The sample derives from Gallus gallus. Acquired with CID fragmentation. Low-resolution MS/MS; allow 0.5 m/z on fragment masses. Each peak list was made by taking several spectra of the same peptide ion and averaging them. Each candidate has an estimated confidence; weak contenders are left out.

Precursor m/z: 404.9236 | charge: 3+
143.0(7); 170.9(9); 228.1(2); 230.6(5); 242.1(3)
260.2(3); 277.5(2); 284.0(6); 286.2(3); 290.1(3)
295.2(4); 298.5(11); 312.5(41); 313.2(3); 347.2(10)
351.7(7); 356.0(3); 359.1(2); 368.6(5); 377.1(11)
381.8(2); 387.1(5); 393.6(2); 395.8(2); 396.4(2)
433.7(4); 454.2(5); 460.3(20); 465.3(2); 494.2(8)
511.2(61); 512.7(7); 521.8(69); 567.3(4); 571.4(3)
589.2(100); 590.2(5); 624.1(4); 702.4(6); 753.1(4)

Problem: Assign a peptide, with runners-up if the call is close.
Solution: GILNILELSLK
Confidence in the match: secure

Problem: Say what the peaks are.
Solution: 260.2: y2, 347.2: y3, 460.3: y4, 589.2: y5, 295.2: y5^2+, 702.4: y6, 351.7: y6^2+, 521.8: y9^2+, 170.9: b2, 284.0: b3, 511.2: b5, 312.5: b6^2+, 377.1: b7^2+, 433.7: b8^2+, 242.1: y2-H2O, 143.0: a2, 590.2: y5 M+1

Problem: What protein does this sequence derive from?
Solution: Vitellogenin-1 (VTG1, P87498), residues 135 to 145.